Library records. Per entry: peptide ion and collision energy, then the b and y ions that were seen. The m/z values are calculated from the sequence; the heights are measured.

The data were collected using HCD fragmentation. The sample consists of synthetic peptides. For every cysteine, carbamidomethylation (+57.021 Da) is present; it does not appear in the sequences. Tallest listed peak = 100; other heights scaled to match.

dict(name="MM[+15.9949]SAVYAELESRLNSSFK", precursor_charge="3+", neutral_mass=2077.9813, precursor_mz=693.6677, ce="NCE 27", msms={147.1128: (12, "y(1)"), 279.0832: (19, "b(2)"), 294.1812: (3, "y(2)"), 366.1152: (5, "b(3)"), 381.2133: (2, "y(3)"), 437.1523: (4, "b(4)"), 469.7563: (2, "y(8)(2+)"), 536.2207: (2, "b(5)"), 655.3409: (3, "y(11)(2+)"), 690.8595: (9, "y(12)(2+)"), 699.2841: (2, "b(6)"), 772.3912: (34, "y(13)(2+)"), 821.9254: (27, "y(14)(2+)"), 857.4440: (20, "y(15)(2+)"), 900.9600: (100, "y(16)(2+)"), 938.5054: (2, "y(8)"), 974.4777: (17, "y(17)(2+)"), 1067.5480: (2, "y(9)"), 1180.6321: (2, "y(10)")})

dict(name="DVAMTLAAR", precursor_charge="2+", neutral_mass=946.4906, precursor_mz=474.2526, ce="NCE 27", msms={175.1190: (20, "y(1)"), 215.1026: (52, "b(2)"), 286.1397: (35, "b(3)"), 317.1932: (8, "y(3)"), 430.2773: (12, "y(4)"), 531.3250: (59, "y(5)"), 662.3654: (45, "y(6)"), 733.4025: (100, "y(7)")})

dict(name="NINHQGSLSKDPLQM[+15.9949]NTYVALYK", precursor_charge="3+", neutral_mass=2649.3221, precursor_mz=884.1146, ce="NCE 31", msms={147.1128: (80, "y(1)"), 228.1343: (44, "b(2)"), 310.1761: (100, "y(2)"), 342.1772: (12, "b(3)"), 423.2602: (39, "y(3)"), 479.2361: (36, "b(4)"), 494.2973: (47, "y(4)"), 593.3657: (19, "y(5)"), 597.7968: (43, "b(11)(2+)"), 607.2947: (48, "b(5)"), 646.3231: (15, "b(12)(2+)"), 702.8651: (17, "b(13)(2+)"), 728.8788: (40, "y(12)(2+)"), 751.3482: (17, "b(7)"), 756.4291: (22, "y(6)"), 766.8944: (20, "b(14)(2+)"), 840.4121: (24, "b(15)(2+)"), 850.4398: (20, "y(14)(2+)"), 864.4323: (40, "b(8)"), 897.4336: (15, "b(16)(2+)"), 950.4979: (22, "y(16)(2+)"), 951.4643: (25, "b(9)"), 971.5197: (27, "y(8)"), 1022.5246: (16, "y(18)(2+)"), 1029.4891: (23, "b(18)(2+)"), 1079.0233: (20, "b(19)(2+)"), 1086.5540: (15, "y(19)(2+)"), 1114.5419: (19, "b(20)(2+)"), 1118.5551: (39, "y(9)"), 1194.5862: (49, "b(11)"), 1246.6136: (15, "y(10)"), 1456.7505: (30, "y(12)")})

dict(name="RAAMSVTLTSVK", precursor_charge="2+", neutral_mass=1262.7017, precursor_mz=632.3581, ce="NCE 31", msms={147.1128: (100, "y(1)"), 246.1812: (37, "y(2)"), 333.2133: (28, "y(3)"), 359.1892: (31, "b(7)(2+)"), 415.7313: (21, "b(8)(2+)"), 434.2609: (45, "y(4)"), 466.2551: (13, "b(9)(2+)"), 616.3235: (32, "b(6)"), 648.3926: (7, "y(6)"), 717.3712: (72, "b(7)"), 830.4553: (70, "b(8)"), 931.5030: (33, "b(9)"), 1018.5350: (73, "b(10)"), 1117.6034: (69, "b(11)")})

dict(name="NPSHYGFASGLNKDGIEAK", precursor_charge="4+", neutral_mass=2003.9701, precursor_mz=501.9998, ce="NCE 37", msms={147.1128: (91, "y(1)"), 218.1499: (100, "y(2)"), 347.1925: (27, "y(3)"), 436.1939: (10, "b(4)"), 437.7351: (24, "y(8)(2+)"), 494.2771: (19, "y(9)(2+)"), 517.2980: (48, "y(5)"), 522.7878: (42, "y(10)(2+)"), 566.3038: (81, "y(11)(2+)"), 601.8224: (32, "y(12)(2+)"), 632.3250: (78, "y(6)"), 675.3566: (7, "y(13)(2+)"), 703.8674: (13, "y(14)(2+)"), 760.4199: (33, "y(7)"), 785.3990: (28, "y(15)(2+)"), 874.4629: (43, "y(8)"), 897.4445: (7, "y(17)(2+)")})

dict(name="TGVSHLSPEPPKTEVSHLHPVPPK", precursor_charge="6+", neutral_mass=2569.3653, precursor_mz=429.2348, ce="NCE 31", msms={147.1128: (15, "y(1)"), 159.0764: (9, "b(2)"), 171.1128: (7, "y(3)(2+)"), 241.6215: (2, "b(5)(2+)"), 244.1656: (38, "y(2)"), 258.1448: (2, "b(3)"), 337.7029: (5, "y(6)(2+)"), 341.2183: (100, "y(3)"), 341.6796: (2, "b(7)(2+)"), 390.2060: (3, "b(8)(2+)"), 482.2358: (4, "b(5)"), 506.2903: (8, "y(9)(2+)"), 522.6315: (7, "y(14)(3+)"), 537.3395: (6, "y(5)"), 554.9824: (23, "y(15)(3+)"), 595.3198: (6, "b(6)"), 659.3582: (5, "y(18)(3+)"), 670.8697: (3, "y(12)(2+)"), 674.3984: (4, "y(6)"), 682.3519: (7, "b(7)"), 831.9699: (4, "y(15)(2+)"), 908.4472: (2, "b(9)")})

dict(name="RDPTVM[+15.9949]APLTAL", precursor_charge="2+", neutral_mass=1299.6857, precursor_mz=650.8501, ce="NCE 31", msms={132.1019: (9, "y(1)"), 203.1390: (16, "y(2)"), 272.1353: (7, "b(2)"), 304.1867: (7, "y(3)"), 358.6734: (24, "b(6)(2+)"), 394.1920: (20, "b(7)(2+)"), 442.7184: (15, "b(8)(2+)"), 470.2358: (3, "b(4)"), 499.2604: (3, "b(9)(2+)"), 514.3235: (8, "y(5)"), 549.7842: (13, "b(10)(2+)"), 569.3042: (16, "b(5)"), 585.3028: (2, "b(11)(2+)"), 716.3396: (28, "b(6)"), 787.3767: (100, "b(7)"), 997.5135: (23, "b(9)"), 1098.5612: (12, "b(10)"), 1169.5983: (5, "b(11)")})

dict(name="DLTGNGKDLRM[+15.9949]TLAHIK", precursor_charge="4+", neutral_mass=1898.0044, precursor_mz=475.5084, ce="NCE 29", msms={147.1128: (23, "y(1)"), 229.1183: (15, "b(2)"), 260.1969: (9, "y(2)"), 366.8866: (3, "y(9)(3+)"), 468.2929: (3, "y(4)"), 504.9487: (5, "y(13)(3+)"), 523.9559: (16, "y(14)(3+)"), 549.8262: (20, "y(9)(2+)"), 557.6384: (100, "y(15)(3+)"), 595.3331: (6, "y(16)(3+)"), 607.3397: (3, "y(10)(2+)"), 699.8979: (5, "y(12)(2+)"), 756.9194: (4, "y(13)(2+)")})

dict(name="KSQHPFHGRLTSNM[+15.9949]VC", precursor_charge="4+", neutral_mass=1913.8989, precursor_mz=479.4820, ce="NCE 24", msms={179.0485: (56, "y(1)"), 278.1169: (5, "y(2)"), 363.1901: (1, "b(6)(2+)"), 431.7196: (1, "b(7)(2+)"), 459.5776: (1, "b(12)(3+)"), 481.2518: (2, "b(4)"), 497.5919: (32, "b(13)(3+)"), 546.6037: (100, "b(14)(3+)"), 579.6265: (10, "b(15)(3+)"), 594.8229: (1, "b(10)(2+)"), 725.3729: (1, "b(6)"), 745.8842: (16, "b(13)(2+)"), 819.4019: (27, "b(14)(2+)")})

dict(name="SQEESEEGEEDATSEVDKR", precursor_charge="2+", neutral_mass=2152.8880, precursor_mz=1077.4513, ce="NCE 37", msms={175.1190: (29, "y(1)"), 216.0979: (46, "b(2)"), 303.2139: (100, "y(2)"), 345.1405: (26, "b(3)"), 418.2408: (6, "y(3)"), 474.1831: (11, "b(4)"), 517.3093: (9, "y(4)"), 733.3839: (15, "y(6)"), 834.4316: (8, "y(7)"), 905.4687: (29, "y(8)"), 1020.4956: (20, "y(9)"), 1149.5382: (14, "y(10)"), 1278.5808: (6, "y(11)"), 1335.6023: (28, "y(12)"), 1464.6449: (10, "y(13)"), 1680.7195: (7, "y(15)")})

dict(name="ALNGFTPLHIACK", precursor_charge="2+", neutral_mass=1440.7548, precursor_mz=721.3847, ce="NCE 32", msms={147.1128: (69, "y(1)"), 185.1284: (52, "b(2)"), 299.1714: (24, "b(3)"), 378.1806: (39, "y(3)"), 491.2646: (32, "y(4)"), 628.3235: (37, "y(5)"), 838.4604: (100, "y(7)"), 939.5081: (53, "y(8)"), 1143.5979: (53, "y(10)"), 1257.6409: (35, "y(11)")})

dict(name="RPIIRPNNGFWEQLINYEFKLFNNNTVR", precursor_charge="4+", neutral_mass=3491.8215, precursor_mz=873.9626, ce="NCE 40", msms={175.1190: (37, "y(1)"), 274.1874: (9, "y(2)"), 318.7188: (3, "b(5)(2+)"), 367.2452: (5, "b(3)"), 375.2350: (7, "y(3)"), 424.2667: (4, "b(7)(2+)"), 451.2509: (7, "b(11)(3+)"), 480.3293: (4, "b(4)"), 481.2881: (4, "b(8)(2+)"), 489.2780: (9, "y(4)"), 509.7989: (6, "b(9)(2+)"), 553.3093: (10, "y(9)(2+)"), 574.6460: (2, "b(14)(3+)"), 583.3331: (40, "b(10)(2+)"), 603.3209: (16, "y(5)"), 626.8435: (5, "y(10)(2+)"), 636.4304: (4, "b(5)"), 676.3727: (56, "b(11)(2+)"), 717.3638: (31, "y(6)"), 740.8940: (97, "b(12)(2+)"), 804.9233: (100, "b(13)(2+)"), 839.4448: (13, "b(20)(3+)"), 861.4653: (66, "b(14)(2+)"), 864.4323: (85, "y(7)"), 877.1395: (6, "b(21)(3+)"), 918.0074: (18, "b(15)(2+)"), 975.0289: (38, "b(16)(2+)"), 977.5163: (84, "y(8)"), 1056.5605: (6, "b(17)(2+)"), 1071.5526: (4, "y(17)(2+)"), 1105.6113: (31, "y(9)"), 1121.0818: (19, "b(18)(2+)"), 1252.6797: (26, "y(10)"), 1381.7223: (15, "y(11)"), 1544.7856: (6, "y(12)"), 1658.8285: (7, "y(13)"), 1659.8622: (9, "b(27)(2+)")})

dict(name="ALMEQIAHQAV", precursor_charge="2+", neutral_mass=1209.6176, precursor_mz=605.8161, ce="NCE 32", msms={118.0863: (20, "y(1)"), 185.1284: (100, "b(2)"), 189.1234: (6, "y(2)"), 316.1689: (16, "b(3)"), 317.1819: (12, "y(3)"), 445.2115: (10, "b(4)"), 454.2408: (62, "y(4)"), 525.2780: (45, "y(5)"), 573.2701: (16, "b(5)"), 638.3621: (22, "y(6)"), 766.4206: (24, "y(7)"), 894.4502: (9, "b(8)"), 895.4632: (48, "y(8)"), 1022.5088: (8, "b(9)"), 1026.5037: (53, "y(9)")})

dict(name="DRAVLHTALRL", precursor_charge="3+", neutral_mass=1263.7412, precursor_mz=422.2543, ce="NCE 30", msms={132.1019: (17, "y(1)"), 288.2030: (4, "y(2)"), 343.1725: (4, "b(3)"), 346.6956: (24, "b(6)(2+)"), 355.7190: (12, "y(6)(2+)"), 397.2194: (9, "b(7)(2+)"), 401.2871: (12, "y(3)"), 432.7379: (3, "b(8)(2+)"), 442.2408: (32, "b(4)"), 472.3242: (38, "y(4)"), 555.3250: (100, "b(5)"), 573.3719: (92, "y(5)"), 710.4308: (13, "y(6)")})